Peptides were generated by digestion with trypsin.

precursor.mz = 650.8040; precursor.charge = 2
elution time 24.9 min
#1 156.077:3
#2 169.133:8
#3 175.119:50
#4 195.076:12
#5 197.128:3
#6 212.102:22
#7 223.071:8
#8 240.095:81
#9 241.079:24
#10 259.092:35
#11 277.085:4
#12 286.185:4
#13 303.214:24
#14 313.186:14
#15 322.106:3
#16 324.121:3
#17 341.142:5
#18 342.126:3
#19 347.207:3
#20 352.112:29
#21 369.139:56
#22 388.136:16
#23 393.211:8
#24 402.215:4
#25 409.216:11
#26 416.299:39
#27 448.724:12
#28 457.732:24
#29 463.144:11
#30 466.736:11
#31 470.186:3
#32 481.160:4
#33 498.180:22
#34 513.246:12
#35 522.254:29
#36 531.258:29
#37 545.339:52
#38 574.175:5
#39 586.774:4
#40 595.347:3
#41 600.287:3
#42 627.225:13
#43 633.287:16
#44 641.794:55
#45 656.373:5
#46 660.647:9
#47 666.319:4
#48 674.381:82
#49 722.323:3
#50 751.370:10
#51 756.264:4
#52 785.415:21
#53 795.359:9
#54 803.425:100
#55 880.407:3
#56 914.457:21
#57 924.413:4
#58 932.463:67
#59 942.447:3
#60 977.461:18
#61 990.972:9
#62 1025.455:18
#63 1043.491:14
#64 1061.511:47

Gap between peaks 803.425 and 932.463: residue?
The peaks are 129.038 apart, matching glutamate (E) with residue mass 129.043.

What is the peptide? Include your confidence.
{"(pyro)-QQEEEEELKR": "99%"}

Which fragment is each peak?
ion	m/z
y6	803.425
y5	674.381
b2	240.095
y7	932.463
b3	369.139
p-H2O^2+	641.794
y4	545.339
y1	175.119
y8	1061.511
y3	416.299
int. EE	259.092
y8^2+	531.258
y8-H2O^2+	522.254
b3-NH3	352.112
y7-H2O^2+	457.732
y2	303.214
int. EE-H2O	241.079
b4	498.180
a2	212.102
y7-H2O	914.457
y6-H2O	785.415
int. EEE	388.136
y8-H2O	1043.491
b5	627.225
y7^2+	466.736
y6-H2O^2+	393.211
b2-NH3	223.071
a3	341.142
y5-H2O	656.373
y9-NH3^2+	586.774
b6	756.264
y2-NH3	286.185
y6^2+	402.215
b4-NH3	481.160
a4	470.186

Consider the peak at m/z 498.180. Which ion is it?
The peak at m/z 498.180 is assigned to b4, which represents the first 4 residues (QQEE), charge 1+.

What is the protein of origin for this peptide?
U1-type domain-containing protein (C24_LOCUS11720, A0A5S9XA42), residues 153 to 162; it is shared, with other genes numbering 4.